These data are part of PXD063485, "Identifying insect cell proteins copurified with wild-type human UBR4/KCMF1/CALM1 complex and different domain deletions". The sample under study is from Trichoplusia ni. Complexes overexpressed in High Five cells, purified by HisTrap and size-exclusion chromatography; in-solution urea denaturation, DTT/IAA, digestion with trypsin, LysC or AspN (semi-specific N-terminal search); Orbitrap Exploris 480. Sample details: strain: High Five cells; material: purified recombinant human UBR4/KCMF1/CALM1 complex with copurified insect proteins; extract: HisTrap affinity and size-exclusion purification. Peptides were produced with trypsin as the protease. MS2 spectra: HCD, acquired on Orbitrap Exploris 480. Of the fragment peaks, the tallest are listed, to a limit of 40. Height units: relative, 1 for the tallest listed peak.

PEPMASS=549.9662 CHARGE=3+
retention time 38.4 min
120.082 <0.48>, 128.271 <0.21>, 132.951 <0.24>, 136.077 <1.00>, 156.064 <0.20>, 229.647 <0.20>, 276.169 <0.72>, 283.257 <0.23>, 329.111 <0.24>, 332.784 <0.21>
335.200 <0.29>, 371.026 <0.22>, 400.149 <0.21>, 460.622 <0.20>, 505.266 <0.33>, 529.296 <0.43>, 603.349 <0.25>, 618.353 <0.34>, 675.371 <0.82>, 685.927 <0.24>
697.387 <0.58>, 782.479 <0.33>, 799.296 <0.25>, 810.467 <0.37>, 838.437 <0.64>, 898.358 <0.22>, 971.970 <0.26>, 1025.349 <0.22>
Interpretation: MLRQPALYGITQEK
P(correct): 0.90
Could also be: n/a
Theoretical neutral mass: 1646.8814 Da; Explained intensity: 49%; Bond coverage: 6 of 13; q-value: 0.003; Order not fixed by the main ion series: M1-Q4, P5-A6, T11-K14
Fragment ions: Y immonium 136.08 | y6 675.37 | y7 838.44 | b6 697.39 | b4 529.30 | b7 810.47 | y5 618.35 | y4 505.27 | a7 782.48